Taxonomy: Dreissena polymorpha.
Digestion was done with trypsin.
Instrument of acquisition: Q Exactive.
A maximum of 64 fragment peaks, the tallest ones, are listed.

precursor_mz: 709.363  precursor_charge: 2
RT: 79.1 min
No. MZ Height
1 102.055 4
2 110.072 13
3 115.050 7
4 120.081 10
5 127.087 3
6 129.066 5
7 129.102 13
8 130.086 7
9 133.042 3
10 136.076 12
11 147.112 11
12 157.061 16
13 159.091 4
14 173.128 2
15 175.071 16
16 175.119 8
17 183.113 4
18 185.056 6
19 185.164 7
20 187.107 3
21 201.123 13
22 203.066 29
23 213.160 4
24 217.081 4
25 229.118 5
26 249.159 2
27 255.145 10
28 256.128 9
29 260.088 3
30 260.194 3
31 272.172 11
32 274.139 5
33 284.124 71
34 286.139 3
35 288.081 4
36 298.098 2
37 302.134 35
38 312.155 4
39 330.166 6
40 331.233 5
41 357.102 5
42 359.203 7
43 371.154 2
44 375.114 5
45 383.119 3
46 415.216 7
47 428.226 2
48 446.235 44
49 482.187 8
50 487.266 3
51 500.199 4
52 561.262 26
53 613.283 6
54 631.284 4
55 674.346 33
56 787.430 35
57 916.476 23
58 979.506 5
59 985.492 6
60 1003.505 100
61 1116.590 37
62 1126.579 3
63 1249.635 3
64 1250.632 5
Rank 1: DSVISEIIDSSPR (confidence 99%)
Mods: none | Formula: C59H100N16O24 | Theoretical neutral mass: 1416.7096 Da | Backbone bonds with an ion: 11 of 12 | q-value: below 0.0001 | Protein match: PDZ domain-containing protein (DPMN_083918, A0A9D3Y9V6) | Location: 251-263 | Organism: Dreissena polymorpha | Stretches of unproven order: D1-S2
Fragment assignments: 1003.505 y9, 284.124 b3-H2O, 446.235 y4, 1116.590 y10, 302.134 b3, 787.430 y7, 674.346 y6, 203.066 b2, 561.262 y5, 916.476 y8, 175.071 a2, 201.123 IS internal, 272.172 y2, 255.145 y2-NH3, 175.119 y1, 185.164 VI-CO internal, 359.203 y3, 415.216 b4, 613.283 b6-H2O, 330.166 ISE internal, 185.056 b2-H2O, 985.492 y9-H2O, 274.139 a3, 229.118 ID internal, 312.155 ISE-H2O internal, 183.113 IS-H2O internal, 102.055 imm(E), 217.081 SE internal, 213.160 VI internal, 187.107 SV internal, 173.128 IS-CO internal, 428.226 y4-H2O